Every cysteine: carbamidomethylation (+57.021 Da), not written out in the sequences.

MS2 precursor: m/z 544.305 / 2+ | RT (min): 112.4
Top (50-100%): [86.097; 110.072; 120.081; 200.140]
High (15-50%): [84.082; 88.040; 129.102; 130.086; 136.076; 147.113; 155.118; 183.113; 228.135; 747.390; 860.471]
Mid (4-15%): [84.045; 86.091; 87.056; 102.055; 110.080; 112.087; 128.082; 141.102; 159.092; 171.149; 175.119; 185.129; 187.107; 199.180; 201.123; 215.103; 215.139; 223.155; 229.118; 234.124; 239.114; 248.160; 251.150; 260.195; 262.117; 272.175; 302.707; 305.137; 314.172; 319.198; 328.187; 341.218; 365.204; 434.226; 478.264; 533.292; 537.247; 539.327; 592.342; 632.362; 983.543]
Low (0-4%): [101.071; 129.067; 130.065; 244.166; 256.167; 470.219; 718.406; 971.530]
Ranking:
  NLLDVVDATK [99%]
Calculated monoisotopic mass: 1086.5921 Da | Neutral mass: 1086.595 Da | Order not fixed by the main ion series: N1-L2
Fragment ions:
* 84.08 = K-NH3 immonium
* 86.10 = L/I immonium
* 87.06 = a1
* 88.04 = D immonium
* 129.10 = y1-H2O
* 130.09 = y1-NH3
* 147.11 = y1
* 187.11 = int(DV-CO)
* 200.14 = a2
* 201.12 = int(LD-CO)
* 215.10 = int(DV)
* 228.14 = b2
* 229.12 = int(LD)
* 248.16 = y2
* 314.17 = int(DVV)
* 319.20 = y3
* 328.19 = int(LDV)
* 341.22 = b3
* 434.23 = y4
* 533.29 = y5
* 632.36 = y6
* 747.39 = y7
* 860.47 = y8

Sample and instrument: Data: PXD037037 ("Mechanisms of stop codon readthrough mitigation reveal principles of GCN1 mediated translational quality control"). The study covers Caenorhabditis elegans and Homo sapiens. Proteins were proteolysed with trypsin. Fragmentation: HCD; instrument: Q Exactive HF.